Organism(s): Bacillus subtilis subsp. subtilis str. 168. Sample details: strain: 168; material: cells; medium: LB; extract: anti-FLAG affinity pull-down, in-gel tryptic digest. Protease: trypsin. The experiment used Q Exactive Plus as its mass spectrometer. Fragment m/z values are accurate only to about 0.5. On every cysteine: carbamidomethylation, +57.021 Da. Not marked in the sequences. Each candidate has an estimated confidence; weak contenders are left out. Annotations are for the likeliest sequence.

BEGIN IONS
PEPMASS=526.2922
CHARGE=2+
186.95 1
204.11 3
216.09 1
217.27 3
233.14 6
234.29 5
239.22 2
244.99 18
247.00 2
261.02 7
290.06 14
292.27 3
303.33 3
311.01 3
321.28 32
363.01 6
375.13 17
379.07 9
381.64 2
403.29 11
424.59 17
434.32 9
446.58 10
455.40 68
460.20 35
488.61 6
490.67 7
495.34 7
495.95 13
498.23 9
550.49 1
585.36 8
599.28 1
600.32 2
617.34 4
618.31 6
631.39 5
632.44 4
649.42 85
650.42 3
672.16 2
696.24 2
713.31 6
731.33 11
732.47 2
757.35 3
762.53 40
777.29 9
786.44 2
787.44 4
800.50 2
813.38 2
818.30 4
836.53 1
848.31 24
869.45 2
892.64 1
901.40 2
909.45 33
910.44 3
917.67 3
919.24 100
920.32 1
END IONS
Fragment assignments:
321.28,y3 +SSK
434.32,y4 +I
649.42,y6 +QS
762.53,y7 +I
909.45,y8 +F
455.40,y8 2+
290.06,b3 +AAF
403.29,b4 +I
618.31,b6 +QS
731.33,b7 +I
217.27,y2-NH3
631.39,y6-H2O
600.32,b6-H2O
800.50,b8-H2O
650.42,y6 isotope
732.47,b7 isotope
910.44,y8 isotope
Match: AAFIQSISSK
Assignment confidence: near certain, 99%
Elemental formula: C47H78N12O15; Calculated monoisotopic mass: 1050.5710 Da; Precursor error: -1.1 ppm; Matched intensity: 47%; Bond coverage: 5 of 9; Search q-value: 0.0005; Precursor neutral mass: 1050.570 Da